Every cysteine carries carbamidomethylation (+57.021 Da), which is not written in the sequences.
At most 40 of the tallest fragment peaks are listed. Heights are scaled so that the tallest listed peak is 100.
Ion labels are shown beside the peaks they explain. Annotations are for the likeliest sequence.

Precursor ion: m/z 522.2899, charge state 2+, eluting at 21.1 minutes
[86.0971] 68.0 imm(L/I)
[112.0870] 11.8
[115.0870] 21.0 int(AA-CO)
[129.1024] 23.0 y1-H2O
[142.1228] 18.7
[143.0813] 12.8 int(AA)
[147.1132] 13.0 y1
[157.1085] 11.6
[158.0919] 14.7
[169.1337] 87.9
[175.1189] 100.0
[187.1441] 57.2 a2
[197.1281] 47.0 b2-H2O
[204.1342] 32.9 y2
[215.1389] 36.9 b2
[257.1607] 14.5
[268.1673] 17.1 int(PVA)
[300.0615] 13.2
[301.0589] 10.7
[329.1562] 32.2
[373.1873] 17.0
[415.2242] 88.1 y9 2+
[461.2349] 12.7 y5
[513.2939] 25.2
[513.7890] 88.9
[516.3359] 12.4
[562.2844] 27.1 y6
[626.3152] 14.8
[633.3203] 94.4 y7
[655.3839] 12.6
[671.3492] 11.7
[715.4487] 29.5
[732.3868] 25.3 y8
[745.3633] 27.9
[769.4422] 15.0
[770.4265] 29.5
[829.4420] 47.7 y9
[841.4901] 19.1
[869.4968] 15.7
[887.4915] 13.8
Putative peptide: ITPVATAADGK
Certainty: very high, 99%
Lower-ranked matches: none found
Calculated mass: 1042.5659 Da; Share of listed intensity explained: 49%; Source protein: Glutathionylspermidine synthase pre-ATP-grasp-like domain-containing protein (FRAAL4660, Q0RGT4); Location: 325-335; Taxon: Frankia alni; Measured neutral mass: 1042.565 Da
Probably co-isolated: RGDAITGVVR (2+), giving 175.1189 (y1) | 329.1562 (b3) | 671.3492 (b7) | 715.4487 (y7) | 887.4915 (y9)

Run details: Source organism: Frankia alni ACN14a. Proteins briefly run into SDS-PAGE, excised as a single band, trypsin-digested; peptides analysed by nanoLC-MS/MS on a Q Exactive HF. Enzymatic digestion was performed using trypsin.